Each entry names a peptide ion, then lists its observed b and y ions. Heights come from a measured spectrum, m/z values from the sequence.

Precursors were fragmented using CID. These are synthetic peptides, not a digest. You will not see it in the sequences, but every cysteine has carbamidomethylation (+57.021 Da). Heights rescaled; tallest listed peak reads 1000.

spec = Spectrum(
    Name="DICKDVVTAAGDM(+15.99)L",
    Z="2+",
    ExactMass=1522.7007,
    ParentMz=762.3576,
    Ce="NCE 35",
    mz=[279.1373, 389.1489, 394.1642, 415.7075, 451.1857, 517.2439, 522.2228, 593.2599, 623.2926, 632.2708, 648.3021, 694.3076, 696.8103, 704.8442, 731.3392, 793.3760, 830.4077, 892.4445, 931.4553, 1002.4924, 1007.4714, 1073.5295, 1130.5510, 1135.5664, 1245.5780, 1295.5970],
    y=[70, 30, 30, 20, 300, 10, 580, 380, 30, 40, 200, 1000, 190, 40, 370, 270, 970, 20, 350, 680, 40, 840, 50, 30, 70, 20],
    label=["y2", "b3", "y3", "b7 2+", "y4", "b4", "y5", "y6", "b12 2+", "b5", "y12 2+", "y7", "b13 2+", "y13 2+", "b6", "y8", "b7", "y9", "b8", "b9", "y10", "b10", "b11", "y11", "b12", "y12"]
)

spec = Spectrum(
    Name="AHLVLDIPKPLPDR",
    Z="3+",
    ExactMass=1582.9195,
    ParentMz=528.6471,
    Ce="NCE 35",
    mz=[175.1190, 209.1033, 211.1315, 299.1714, 322.1874, 363.2189, 381.7291, 387.1987, 411.7452, 421.2558, 430.2554, 468.2873, 494.3029, 500.2827, 534.3398, 582.3428, 597.3355, 599.3713, 631.8770, 649.3668, 688.4190, 705.4112, 725.4304, 756.9485, 762.4509, 822.4832, 859.5036, 935.5673],
    y=[50, 260, 30, 20, 170, 50, 20, 40, 130, 80, 20, 420, 30, 80, 20, 90, 350, 40, 380, 310, 1000, 130, 30, 20, 170, 90, 20, 10],
    label=["y1", "b2", "b4 2+", "y5 2+", "b3", "y6 2+", "b7 2+", "y3", "y7 2+", "b4", "b8 2+", "y8 2+", "b9 2+", "y4", "b5", "y10 2+", "y5", "b11 2+", "y11 2+", "b6", "y12 2+", "b13 2+", "y6", "y13 2+", "b7", "y7", "b8", "y8"]
)

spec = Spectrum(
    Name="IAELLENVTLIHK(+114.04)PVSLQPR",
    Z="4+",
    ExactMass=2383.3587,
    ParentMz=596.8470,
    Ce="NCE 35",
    mz=[185.1284, 272.1717, 314.1711, 398.7374, 400.2303, 427.2551, 467.9490, 501.6316, 513.3143, 519.8063, 534.6544, 540.3392, 572.6687, 588.3358, 600.3464, 615.6829, 644.8779, 653.3776, 669.3818, 691.0723, 699.4148, 701.4199, 734.0865, 751.9437, 757.7655, 783.4247, 794.9565, 796.4676, 801.4779, 858.4994, 882.4931, 923.0207, 979.5627],
    y=[40, 10, 50, 40, 20, 60, 40, 80, 20, 30, 30, 60, 40, 40, 20, 90, 130, 320, 20, 310, 20, 100, 1000, 530, 470, 50, 20, 40, 40, 50, 20, 40, 40],
    label=["b2", "y2", "b3", "y7 2+", "y3", "b4", "y11 3+", "y12 3+", "y4", "y8 2+", "y13 3+", "b5", "y14 3+", "y9 2+", "y5", "y15 3+", "y10 2+", "y16 3+", "b6", "y17 3+", "y6", "y11 2+", "y18 3+", "y12 2+", "y19 3+", "b7", "b13 2+", "y7", "y13 2+", "y14 2+", "b8", "y15 2+", "y16 2+"]
)

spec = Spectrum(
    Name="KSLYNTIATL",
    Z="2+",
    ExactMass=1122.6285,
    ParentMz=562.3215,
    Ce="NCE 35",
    mz=[216.1343, 233.1496, 304.1867, 329.2183, 410.7318, 417.2708, 446.2504, 492.2816, 496.7742, 518.3184, 606.3246, 632.3614, 707.3723, 795.4247, 820.4564, 891.4935, 992.5411],
    y=[10, 430, 160, 40, 30, 50, 80, 140, 1000, 70, 60, 60, 100, 40, 570, 970, 420],
    label=["b2", "y2", "y3", "b3", "b7 2+", "y4", "b8 2+", "b4", "b9 2+", "y5", "b5", "y6", "b6", "y7", "b7", "b8", "b9"]
)